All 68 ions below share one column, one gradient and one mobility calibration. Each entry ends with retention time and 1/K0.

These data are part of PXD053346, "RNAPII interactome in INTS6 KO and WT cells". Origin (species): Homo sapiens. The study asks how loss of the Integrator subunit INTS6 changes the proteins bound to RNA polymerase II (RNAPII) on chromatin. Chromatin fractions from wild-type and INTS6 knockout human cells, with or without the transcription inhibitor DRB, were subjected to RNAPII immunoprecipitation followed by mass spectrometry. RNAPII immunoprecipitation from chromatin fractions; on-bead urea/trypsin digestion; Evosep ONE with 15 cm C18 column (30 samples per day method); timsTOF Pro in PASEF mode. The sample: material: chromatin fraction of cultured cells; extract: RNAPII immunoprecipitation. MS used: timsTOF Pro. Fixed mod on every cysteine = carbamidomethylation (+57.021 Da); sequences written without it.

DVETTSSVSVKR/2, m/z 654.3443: 9.8 min, 1/K0 0.921
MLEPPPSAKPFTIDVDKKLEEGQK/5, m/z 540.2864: 25.2 min, 1/K0 0.844
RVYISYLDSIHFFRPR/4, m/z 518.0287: 30.9 min, 1/K0 0.788
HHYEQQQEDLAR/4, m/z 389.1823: 7.2 min, 1/K0 0.713
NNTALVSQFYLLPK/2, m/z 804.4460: 36.5 min, 1/K0 1.029
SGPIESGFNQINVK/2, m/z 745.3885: 24.2 min, 1/K0 0.974
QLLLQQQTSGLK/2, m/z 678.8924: 22.2 min, 1/K0 0.964
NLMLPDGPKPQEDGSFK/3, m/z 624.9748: 23.3 min, 1/K0 0.801
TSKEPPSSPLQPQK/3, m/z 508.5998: 10.7 min, 1/K0 0.740
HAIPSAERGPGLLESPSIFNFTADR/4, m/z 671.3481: 32.6 min, 1/K0 0.976
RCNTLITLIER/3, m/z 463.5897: 27.3 min, 1/K0 0.762
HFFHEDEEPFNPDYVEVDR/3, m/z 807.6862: 26.4 min, 1/K0 0.904
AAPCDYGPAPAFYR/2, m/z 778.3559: 24.2 min, 1/K0 0.994
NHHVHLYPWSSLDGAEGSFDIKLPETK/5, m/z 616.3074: 30.9 min, 1/K0 0.891
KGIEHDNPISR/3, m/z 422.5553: 8.3 min, 1/K0 0.770
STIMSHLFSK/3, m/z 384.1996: 24.1 min, 1/K0 0.734
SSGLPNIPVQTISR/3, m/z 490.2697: 35.4 min, 1/K0 0.784
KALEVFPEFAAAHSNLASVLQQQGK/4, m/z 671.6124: 33.9 min, 1/K0 0.919
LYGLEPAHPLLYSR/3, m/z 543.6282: 27.4 min, 1/K0 0.872
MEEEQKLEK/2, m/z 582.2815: 7.4 min, 1/K0 0.889
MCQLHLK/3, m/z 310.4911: 12.5 min, 1/K0 0.643
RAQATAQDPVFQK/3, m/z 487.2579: 11.6 min, 1/K0 0.775
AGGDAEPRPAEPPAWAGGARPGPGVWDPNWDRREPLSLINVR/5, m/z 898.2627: 32.5 min, 1/K0 1.067
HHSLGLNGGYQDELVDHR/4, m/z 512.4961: 17.0 min, 1/K0 0.809
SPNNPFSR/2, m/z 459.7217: 14.7 min, 1/K0 0.794
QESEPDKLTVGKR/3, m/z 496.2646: 8.9 min, 1/K0 0.767
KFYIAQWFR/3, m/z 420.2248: 32.2 min, 1/K0 0.732
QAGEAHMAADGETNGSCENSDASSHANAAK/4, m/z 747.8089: 8.0 min, 1/K0 0.900
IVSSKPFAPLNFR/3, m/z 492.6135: 26.1 min, 1/K0 0.776
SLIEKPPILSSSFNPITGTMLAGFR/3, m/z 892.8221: 42.6 min, 1/K0 0.966
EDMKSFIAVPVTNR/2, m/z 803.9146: 27.4 min, 1/K0 1.013
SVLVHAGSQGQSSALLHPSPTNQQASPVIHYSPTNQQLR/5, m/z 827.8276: 22.5 min, 1/K0 1.015
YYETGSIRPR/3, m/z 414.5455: 11.7 min, 1/K0 0.766
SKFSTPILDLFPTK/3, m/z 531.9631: 36.2 min, 1/K0 0.781
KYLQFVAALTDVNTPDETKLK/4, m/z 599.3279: 31.4 min, 1/K0 0.844
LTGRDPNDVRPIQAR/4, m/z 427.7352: 11.0 min, 1/K0 0.752
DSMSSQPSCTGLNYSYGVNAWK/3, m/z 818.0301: 29.4 min, 1/K0 0.976
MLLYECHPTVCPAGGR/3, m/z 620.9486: 21.3 min, 1/K0 0.816
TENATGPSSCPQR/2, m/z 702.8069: 6.5 min, 1/K0 0.887
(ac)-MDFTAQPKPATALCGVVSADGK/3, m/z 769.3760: 32.8 min, 1/K0 0.996
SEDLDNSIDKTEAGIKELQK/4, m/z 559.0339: 24.5 min, 1/K0 0.842
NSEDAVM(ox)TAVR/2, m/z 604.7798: 11.8 min, 1/K0 0.859
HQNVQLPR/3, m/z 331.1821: 10.4 min, 1/K0 0.688
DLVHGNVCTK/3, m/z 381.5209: 8.8 min, 1/K0 0.733
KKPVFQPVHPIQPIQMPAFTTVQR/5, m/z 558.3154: 28.3 min, 1/K0 0.868
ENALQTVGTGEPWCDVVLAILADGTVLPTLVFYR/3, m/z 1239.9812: 43.1 min, 1/K0 1.285
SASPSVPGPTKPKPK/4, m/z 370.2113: 7.7 min, 1/K0 0.693
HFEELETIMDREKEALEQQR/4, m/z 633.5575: 31.6 min, 1/K0 0.864
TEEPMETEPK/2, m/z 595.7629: 10.3 min, 1/K0 0.843
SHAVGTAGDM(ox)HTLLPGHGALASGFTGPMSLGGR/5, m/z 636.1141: 27.1 min, 1/K0 0.955
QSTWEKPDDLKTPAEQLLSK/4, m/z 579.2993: 25.7 min, 1/K0 0.837
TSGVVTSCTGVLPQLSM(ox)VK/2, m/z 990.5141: 29.2 min, 1/K0 1.137
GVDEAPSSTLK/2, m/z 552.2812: 11.9 min, 1/K0 0.833
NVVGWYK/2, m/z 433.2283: 19.8 min, 1/K0 0.764
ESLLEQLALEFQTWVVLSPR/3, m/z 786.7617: 43.0 min, 1/K0 1.014
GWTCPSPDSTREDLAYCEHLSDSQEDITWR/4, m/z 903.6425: 28.1 min, 1/K0 0.930
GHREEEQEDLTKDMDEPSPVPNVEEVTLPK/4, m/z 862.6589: 26.5 min, 1/K0 0.849
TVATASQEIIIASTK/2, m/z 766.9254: 25.4 min, 1/K0 1.038
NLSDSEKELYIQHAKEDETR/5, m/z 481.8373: 16.0 min, 1/K0 0.808
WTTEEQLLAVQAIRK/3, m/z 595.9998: 28.6 min, 1/K0 0.859
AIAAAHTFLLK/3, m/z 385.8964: 22.2 min, 1/K0 0.755
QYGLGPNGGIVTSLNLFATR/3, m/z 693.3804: 41.6 min, 1/K0 0.950
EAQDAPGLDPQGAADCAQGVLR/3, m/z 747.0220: 26.1 min, 1/K0 0.957
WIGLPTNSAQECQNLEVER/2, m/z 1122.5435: 29.8 min, 1/K0 1.171
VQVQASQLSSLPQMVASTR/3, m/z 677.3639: 32.1 min, 1/K0 0.921
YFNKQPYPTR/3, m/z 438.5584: 12.2 min, 1/K0 0.762
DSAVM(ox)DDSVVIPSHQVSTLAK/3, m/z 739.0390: 23.2 min, 1/K0 0.975
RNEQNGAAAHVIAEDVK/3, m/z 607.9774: 12.7 min, 1/K0 0.877